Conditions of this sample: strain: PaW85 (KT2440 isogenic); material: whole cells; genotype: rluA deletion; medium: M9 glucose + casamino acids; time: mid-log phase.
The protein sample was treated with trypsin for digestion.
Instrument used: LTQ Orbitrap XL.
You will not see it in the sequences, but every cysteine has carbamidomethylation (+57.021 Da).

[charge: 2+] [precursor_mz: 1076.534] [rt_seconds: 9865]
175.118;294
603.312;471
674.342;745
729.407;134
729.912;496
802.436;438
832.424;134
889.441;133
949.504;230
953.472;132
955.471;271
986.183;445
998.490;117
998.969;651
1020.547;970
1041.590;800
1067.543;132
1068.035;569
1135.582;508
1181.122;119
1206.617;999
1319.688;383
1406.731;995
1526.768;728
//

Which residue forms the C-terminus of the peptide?
Arginine, written R.

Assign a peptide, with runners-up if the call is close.
#1 VFQDQQSLADAFKAGELER 99%

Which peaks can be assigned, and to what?
175.12 [y1], 603.31 [y5], 674.34 [y6], 802.44 [y7], 889.44 [y16++], 949.50 [y8], 953.47 [y17++], 1020.55 [y9], 1067.54 [parent-H2O++], 1068.04 [parent-NH3++], 1135.58 [y10], 1206.62 [y11], 1319.69 [y12], 1406.73 [y13]